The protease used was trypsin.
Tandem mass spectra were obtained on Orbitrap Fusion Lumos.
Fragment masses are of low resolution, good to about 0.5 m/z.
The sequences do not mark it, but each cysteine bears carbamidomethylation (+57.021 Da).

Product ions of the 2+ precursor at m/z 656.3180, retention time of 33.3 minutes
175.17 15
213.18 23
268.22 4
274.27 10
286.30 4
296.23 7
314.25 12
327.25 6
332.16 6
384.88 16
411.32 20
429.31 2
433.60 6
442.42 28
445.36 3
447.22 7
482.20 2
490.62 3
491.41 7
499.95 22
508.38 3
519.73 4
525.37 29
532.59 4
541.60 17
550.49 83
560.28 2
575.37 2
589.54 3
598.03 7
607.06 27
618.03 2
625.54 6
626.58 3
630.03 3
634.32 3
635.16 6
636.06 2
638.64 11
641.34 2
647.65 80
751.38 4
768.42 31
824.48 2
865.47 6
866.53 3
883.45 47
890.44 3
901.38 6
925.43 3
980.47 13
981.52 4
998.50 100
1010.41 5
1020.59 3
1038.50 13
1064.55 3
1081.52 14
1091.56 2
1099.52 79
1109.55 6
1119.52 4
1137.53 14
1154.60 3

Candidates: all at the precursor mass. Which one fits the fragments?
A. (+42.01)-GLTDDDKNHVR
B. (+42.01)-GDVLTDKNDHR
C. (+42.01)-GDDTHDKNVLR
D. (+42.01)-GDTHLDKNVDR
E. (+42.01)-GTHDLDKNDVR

The answer is A. The b and y ions that match come to 21 for A, 7 for B, 5 for C, 3 for D and 6 for E.

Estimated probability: 0.99
Fragment matches: 175.17 y1, 274.27 y2, 411.32 y3, 525.37 y4, 327.25 y5 2+, 768.42 y6, 384.88 y6 2+, 883.45 y7, 442.42 y7 2+, 998.50 y8, 499.95 y8 2+, 1099.52 y9, 550.49 y9 2+, 607.06 y10 2+, 213.18 b2, 314.25 b3, 429.31 b4, 901.38 b8, 1038.50 b9, 1137.53 b10, 508.38 y4-NH3, 751.38 y6-NH3, 865.47 y7-H2O, 980.47 y8-H2O, 1081.52 y9-H2O, 296.23 b3-H2O, 641.34 b6-H2O, 1020.59 b9-H2O, 1119.52 b10-H2O, 286.30 a3, 1109.55 a10, 647.65 p-H2O 2+